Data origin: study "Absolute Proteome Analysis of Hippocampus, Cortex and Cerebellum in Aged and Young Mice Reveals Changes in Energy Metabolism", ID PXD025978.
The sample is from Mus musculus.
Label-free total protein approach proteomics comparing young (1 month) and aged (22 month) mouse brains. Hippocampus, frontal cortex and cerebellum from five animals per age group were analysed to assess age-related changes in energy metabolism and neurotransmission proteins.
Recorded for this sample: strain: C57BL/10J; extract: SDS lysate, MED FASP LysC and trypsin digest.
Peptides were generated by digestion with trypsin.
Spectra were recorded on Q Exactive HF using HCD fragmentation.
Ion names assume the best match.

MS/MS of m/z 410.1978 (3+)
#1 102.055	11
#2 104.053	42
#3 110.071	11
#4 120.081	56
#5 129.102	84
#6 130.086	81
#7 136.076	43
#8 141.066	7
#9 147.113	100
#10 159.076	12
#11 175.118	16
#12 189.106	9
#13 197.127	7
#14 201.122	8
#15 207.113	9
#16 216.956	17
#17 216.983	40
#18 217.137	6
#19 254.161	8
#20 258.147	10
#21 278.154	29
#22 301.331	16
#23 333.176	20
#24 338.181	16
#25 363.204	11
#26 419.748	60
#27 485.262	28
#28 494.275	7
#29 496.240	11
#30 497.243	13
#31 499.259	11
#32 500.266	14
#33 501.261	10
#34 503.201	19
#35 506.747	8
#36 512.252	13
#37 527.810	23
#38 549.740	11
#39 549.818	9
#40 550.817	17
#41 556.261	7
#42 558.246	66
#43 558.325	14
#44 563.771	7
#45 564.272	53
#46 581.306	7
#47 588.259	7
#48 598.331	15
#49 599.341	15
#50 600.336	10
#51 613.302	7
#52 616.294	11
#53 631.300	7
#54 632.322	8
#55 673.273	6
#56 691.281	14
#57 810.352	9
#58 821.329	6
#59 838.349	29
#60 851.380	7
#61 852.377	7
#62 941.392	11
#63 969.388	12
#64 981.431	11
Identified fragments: y1 = 147.113, y1-H2O = 129.102, y1-NH3 = 130.086, Imm-F = 120.081, Imm-M = 104.053, y2 = 278.154, int CRQD = 503.201, y4 = 512.252, y9-NH3^2 = 549.740, b4 = 501.261, a2 = 189.106, y8^2 = 506.747, y5 = 613.302
Peptide call: ICRQDTSFMK [very strong]
Modified residues: none | Mass error: -2.0 ppm | Bonds covered: 6 of 9 | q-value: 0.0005 | Organism: Mus musculus